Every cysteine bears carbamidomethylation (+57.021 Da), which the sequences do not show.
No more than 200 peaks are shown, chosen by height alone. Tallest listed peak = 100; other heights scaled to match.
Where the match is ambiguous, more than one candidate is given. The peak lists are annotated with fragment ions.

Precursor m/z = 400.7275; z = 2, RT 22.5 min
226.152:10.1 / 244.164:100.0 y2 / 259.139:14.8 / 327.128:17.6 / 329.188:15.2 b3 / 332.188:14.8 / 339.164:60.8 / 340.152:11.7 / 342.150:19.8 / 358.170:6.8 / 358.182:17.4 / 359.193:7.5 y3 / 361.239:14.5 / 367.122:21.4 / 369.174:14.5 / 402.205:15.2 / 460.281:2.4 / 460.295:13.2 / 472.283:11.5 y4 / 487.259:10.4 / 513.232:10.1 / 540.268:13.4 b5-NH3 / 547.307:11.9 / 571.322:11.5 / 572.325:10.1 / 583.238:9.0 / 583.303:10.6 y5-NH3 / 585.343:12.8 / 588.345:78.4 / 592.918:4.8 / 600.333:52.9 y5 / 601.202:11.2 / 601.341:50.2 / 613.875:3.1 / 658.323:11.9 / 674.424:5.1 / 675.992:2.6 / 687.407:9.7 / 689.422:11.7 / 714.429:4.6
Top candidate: SIQIDPK, probability 0.98
Formula: C35H61N9O12
Precursor error: -4.4 ppm
Explained intensity: 29%
Bonds covered: 4 of 6
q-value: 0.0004
Order not fixed by the main ion series: S1-I2, P6-K7

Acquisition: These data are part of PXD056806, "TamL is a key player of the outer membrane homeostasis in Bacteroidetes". The material is from Flavobacterium johnsoniae. Experimental condition: medium: CYE medium. The protease here was trypsin. MS/MS acquired on timsTOF Pro.